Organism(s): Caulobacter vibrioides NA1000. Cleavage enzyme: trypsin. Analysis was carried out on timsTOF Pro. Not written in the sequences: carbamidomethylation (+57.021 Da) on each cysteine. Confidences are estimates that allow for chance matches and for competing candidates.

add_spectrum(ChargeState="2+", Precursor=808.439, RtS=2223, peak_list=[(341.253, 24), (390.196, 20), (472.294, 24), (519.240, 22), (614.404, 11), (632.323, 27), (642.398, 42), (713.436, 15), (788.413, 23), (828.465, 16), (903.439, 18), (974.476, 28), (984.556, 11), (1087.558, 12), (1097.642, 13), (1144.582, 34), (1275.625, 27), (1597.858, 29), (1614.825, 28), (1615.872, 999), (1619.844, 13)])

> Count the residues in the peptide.
16 residues long.

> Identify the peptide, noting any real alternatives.
KLVMGIADGVLEADGK (prob. 0.99)

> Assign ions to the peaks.
390.196 y4; 519.240 y5; 632.323 y6; 788.413 y8; 903.439 y9; 974.476 y10; 1087.558 y11; 1144.582 y12; 1275.625 y13; 341.253 b3; 472.294 b4; 642.398 b6; 713.436 b7; 828.465 b8; 984.556 b10; 1097.642 b11; 614.404 a6; 1615.872 prec